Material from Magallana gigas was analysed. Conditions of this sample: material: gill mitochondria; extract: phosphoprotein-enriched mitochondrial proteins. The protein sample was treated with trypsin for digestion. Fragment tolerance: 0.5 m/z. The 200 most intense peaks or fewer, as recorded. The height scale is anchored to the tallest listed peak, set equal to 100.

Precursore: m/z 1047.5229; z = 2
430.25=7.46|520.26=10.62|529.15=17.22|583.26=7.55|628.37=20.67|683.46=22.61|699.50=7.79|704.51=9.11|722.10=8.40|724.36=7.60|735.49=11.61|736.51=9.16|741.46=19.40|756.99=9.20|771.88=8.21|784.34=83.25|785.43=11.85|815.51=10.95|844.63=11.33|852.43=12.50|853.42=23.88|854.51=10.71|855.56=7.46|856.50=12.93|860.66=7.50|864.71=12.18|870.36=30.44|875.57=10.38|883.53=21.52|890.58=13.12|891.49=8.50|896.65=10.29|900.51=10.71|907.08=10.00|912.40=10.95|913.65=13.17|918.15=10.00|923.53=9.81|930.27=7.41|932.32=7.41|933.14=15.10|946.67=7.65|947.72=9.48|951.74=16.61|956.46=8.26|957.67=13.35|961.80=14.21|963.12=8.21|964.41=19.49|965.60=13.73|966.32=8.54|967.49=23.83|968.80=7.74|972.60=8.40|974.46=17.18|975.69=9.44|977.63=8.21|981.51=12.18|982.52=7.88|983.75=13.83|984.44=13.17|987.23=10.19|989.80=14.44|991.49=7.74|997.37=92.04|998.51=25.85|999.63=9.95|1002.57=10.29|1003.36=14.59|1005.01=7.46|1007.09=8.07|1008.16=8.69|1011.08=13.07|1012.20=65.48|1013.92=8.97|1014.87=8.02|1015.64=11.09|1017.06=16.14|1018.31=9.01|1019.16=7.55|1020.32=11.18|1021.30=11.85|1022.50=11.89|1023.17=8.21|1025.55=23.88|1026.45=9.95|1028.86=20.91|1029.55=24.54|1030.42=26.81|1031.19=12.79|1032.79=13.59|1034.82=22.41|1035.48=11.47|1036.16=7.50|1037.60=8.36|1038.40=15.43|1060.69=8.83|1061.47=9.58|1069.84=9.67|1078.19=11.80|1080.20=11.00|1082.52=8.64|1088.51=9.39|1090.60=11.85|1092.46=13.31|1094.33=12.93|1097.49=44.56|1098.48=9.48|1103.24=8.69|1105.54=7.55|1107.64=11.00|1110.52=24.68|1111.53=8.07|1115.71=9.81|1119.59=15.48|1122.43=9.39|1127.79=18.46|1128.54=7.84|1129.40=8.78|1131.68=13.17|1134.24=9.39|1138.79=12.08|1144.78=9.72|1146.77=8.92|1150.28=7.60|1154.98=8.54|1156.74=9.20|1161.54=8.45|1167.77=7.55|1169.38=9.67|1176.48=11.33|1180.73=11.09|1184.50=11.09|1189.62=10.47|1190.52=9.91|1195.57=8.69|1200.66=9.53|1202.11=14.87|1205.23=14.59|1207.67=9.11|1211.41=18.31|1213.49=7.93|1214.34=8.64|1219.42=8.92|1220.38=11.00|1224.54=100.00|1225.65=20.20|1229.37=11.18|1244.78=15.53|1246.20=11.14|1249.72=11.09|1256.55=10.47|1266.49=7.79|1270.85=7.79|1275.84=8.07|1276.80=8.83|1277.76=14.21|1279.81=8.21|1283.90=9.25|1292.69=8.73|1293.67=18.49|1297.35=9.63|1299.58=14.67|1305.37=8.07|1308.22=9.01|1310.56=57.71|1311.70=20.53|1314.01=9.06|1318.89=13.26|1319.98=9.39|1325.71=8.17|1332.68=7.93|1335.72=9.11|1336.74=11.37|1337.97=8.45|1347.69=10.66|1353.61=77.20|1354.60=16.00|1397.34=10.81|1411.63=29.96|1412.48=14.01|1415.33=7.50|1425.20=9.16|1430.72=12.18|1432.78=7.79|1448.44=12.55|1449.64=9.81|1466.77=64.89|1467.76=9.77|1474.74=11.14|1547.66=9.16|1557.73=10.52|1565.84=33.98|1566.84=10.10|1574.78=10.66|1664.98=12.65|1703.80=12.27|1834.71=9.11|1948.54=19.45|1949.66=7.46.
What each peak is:
520.26 → y4
784.34 → y6
883.53 → y7
997.37 → y8
1110.52 → y9
1224.54 → y10
1353.61 → y11
1466.77 → y12
1565.84 → y13
430.25 → b4
529.15 → b5
628.37 → b6
741.46 → b7
870.36 → b8
984.44 → b9
1097.49 → b10
1310.56 → b12
1411.63 → b13
1574.78 → b14
1703.80 → b15
1834.71 → b16
724.36 → b7-NH3
852.43 → b8-H2O
853.42 → b8-NH3
1557.73 → b14-NH3
1038.40 → parent-H2O(2+)
785.43 → y6+i
854.51 → b8-NH3+i
998.51 → y8+i
1098.48 → b10+i
1111.53 → y9+i
1225.65 → y10+i
1311.70 → b12+i
1354.60 → y11+i
1412.48 → b13+i
1467.76 → y12+i
1566.84 → y13+i
Suggested sequence: DANEVVLENLNVTYEMIK (99%)
Precursor mass error: -1.8 ppm
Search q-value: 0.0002
Order taken from the database: D1-E4, I17-K18